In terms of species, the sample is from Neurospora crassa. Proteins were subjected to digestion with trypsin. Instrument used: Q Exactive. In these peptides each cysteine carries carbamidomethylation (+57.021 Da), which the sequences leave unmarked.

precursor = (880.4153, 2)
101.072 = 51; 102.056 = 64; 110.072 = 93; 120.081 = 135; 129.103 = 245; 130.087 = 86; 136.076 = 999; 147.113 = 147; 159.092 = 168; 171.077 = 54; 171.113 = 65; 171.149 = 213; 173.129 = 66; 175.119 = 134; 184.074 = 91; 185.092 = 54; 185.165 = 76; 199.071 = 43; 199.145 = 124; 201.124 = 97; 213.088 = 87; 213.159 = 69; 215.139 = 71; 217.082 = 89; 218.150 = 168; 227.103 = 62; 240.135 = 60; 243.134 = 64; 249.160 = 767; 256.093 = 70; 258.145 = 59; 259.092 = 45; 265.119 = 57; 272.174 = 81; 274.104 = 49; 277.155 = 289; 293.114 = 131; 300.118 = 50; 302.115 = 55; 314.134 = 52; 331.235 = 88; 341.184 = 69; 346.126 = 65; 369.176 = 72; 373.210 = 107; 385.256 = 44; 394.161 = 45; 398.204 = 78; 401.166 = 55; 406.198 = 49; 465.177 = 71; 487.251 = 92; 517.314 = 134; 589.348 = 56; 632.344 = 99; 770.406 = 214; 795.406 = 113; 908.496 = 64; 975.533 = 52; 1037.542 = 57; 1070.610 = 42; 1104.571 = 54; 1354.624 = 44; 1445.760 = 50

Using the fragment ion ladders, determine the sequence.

The precursor has m/z 880.4153 and charge 2+, which gives a neutral mass of 1758.816 Da.

y ladder as read from the C-terminus, with water plus a proton (19.018) as the base:
y1 147.113: +128.095 = K
y2 218.150: +71.037 = A
y3 331.235: +113.085 = L/I
y4 517.314: +186.079 = W
y5 632.344: +115.030 = D
y6 795.406: +163.062 = Y
y7 908.496: +113.090 = L/I
y8 1037.542: +129.046 = E
Whole peptide (MH+) minus the last y ion: 722.28 = a gap, not read here

With a proton (1.007) as the starting point, the b ladder from the N-terminus reads:
b2 277.155: +276.148 = a gap (could be L/I + Y, in either order)
b3 406.198: +129.043 = E

From b 406.198, y 1037.542 and the neutral mass: 317.09 = a gap, not read here

Putting the steps together: {276.148}E{317.09}ELYDWLAK. This is not a full sequence. L is written for L/I.

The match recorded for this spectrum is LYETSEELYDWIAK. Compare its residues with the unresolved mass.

276.148 = LY (calculated 276.147)
317.09 = TSE (calculated 317.122)
Total: 1758.835 Da calculated, 1758.816 Da from the precursor.

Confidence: 90%
Peaks accounted for: y1 +K at 147.11; y2 +A at 218.15; y3 +I at 331.24; y4 +W at 517.31; y5 +D at 632.34; y6 +Y at 795.41; y7 +L at 908.50; y8 +E at 1037.54; b2 +LY at 277.16; b3 +E at 406.20; y1-H2O at 129.10; y1-NH3 at 130.09; y2-NH3 at 201.12; a2 at 249.16; int SE-H2O at 199.07; int EL-CO at 215.14; int SE at 217.08; int EL at 243.13; int EE at 259.09; int YE-CO at 265.12; int YE at 293.11; int DW at 302.12; int SEE at 346.13; int YET at 394.16; int YDW at 465.18; imm E at 102.06; imm Y at 136.08; imm W at 159.09